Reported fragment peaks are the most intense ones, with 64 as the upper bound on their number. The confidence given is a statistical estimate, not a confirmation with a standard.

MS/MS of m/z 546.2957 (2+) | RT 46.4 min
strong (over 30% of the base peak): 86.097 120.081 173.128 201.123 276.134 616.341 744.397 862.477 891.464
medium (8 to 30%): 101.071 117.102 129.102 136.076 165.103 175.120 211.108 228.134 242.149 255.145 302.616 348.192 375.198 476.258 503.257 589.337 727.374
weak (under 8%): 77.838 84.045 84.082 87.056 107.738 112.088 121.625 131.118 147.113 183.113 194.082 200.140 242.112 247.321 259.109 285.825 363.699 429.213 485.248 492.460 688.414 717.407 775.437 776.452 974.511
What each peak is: 175.120 = y1; 375.198 = y3; 503.257 = y4; 616.341 = y5; 744.397 = y6; 891.464 = y7; 201.123 = b2; 348.192 = b3; 476.258 = b4; 589.337 = b5; 717.407 = b6; 485.248 = y4-H2O; 727.374 = y6-NH3; 363.699 = y6-H2O++; 183.113 = b2-H2O; 173.128 = a2; 242.149 = internal-QI; 276.134 = internal-FQ; 84.045 = imm. E-H2O; 86.097 = imm. L/I; 101.071 = imm. Q; 112.088 = imm. R-NH3; 120.081 = imm. F
Hits: {"SLFQIQAER": "99%"}
Modifications: none | Calculated monoisotopic mass: 1090.5771 Da | Intensity explained: 72% | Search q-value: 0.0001 | Protein: UDP-N-acetylglucosamine diphosphorylase (ASPBRDRAFT_48891, A0A1L9U4I9) | Residues: 158-166 | Order taken from the database: S1-L2, A7-E8

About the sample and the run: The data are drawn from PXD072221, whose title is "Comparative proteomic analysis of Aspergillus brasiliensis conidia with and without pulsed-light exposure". Sample: Aspergillus brasiliensis CBS 101740. Conditions of this sample: strain: CBS 101740; material: conidia; treatment: untreated control; dose: 0 J/cm2. The protease used was trypsin. Instrument = Q Exactive HF.